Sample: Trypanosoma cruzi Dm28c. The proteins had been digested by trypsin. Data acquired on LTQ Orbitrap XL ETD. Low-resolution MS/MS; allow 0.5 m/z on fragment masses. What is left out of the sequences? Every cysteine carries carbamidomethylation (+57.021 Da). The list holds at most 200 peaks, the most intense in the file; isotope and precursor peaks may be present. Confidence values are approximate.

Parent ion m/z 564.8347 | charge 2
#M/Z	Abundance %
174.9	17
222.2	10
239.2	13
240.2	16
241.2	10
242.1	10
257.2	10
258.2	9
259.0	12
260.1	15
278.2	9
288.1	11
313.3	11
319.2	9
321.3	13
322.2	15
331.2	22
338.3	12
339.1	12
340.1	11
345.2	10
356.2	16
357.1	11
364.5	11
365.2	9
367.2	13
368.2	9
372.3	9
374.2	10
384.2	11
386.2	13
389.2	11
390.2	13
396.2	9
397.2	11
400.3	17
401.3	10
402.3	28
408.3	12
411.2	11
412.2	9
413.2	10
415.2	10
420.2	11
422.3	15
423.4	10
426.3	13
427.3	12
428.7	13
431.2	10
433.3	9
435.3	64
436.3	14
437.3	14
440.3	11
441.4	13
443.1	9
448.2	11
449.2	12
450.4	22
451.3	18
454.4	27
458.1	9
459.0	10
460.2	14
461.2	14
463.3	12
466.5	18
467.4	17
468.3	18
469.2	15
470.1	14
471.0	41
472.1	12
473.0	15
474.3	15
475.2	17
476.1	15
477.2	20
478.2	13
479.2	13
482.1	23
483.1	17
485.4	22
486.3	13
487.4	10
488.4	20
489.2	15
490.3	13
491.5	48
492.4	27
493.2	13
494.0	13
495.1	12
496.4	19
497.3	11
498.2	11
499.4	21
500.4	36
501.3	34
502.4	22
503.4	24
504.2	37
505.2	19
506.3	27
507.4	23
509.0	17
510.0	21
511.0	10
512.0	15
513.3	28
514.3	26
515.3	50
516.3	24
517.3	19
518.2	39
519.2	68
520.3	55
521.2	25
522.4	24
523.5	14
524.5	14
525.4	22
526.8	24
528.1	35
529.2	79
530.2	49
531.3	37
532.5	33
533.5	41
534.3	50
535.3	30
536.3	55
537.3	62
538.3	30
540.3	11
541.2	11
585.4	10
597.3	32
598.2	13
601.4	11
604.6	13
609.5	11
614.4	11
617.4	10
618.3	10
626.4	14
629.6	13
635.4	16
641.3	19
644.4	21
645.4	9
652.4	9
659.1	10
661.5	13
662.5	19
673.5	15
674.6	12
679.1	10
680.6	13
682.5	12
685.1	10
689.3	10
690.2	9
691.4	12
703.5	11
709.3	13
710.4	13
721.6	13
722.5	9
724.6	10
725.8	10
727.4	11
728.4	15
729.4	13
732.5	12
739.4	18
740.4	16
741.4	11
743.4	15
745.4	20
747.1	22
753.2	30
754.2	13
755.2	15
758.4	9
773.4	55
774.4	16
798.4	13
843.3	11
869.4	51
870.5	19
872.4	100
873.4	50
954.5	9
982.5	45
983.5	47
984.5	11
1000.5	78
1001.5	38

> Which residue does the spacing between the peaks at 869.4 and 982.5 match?
The difference is 113.1, which corresponds to leucine or isoleucine (L/I), residue mass 113.1.

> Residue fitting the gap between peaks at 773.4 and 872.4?
The gap amounts to 99.0; the matching residue is valine (V) at residue mass 99.1.

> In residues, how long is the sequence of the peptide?
10 residues in total.

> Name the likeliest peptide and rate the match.
KQVEELAALK (confidence 99%)

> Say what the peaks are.
257.2: b2+
260.1: y2+
331.2: y3+
356.2: b3+
384.2: y4-H2O+
402.3: y4+
435.3: b8++
515.3: y5+
614.4: b5+
644.4: y6+
645.4: y6+ M+1
709.3: b6-H2O+
727.4: b6+
773.4: y7+
774.4: y7+ M+1
798.4: b7+
869.4: b8+
870.5: b8+ M+1
872.4: y8+
873.4: y8+ M+1
982.5: b9+
1000.5: y9+
1001.5: y9+ M+1

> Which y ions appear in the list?
y2, y3, y4, y5, y6, y7, y8 and y9.

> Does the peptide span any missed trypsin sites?
1, located after K1.

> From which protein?
Uncharacterized protein (TCDM_03880, V5BMN4), residues 136 to 145.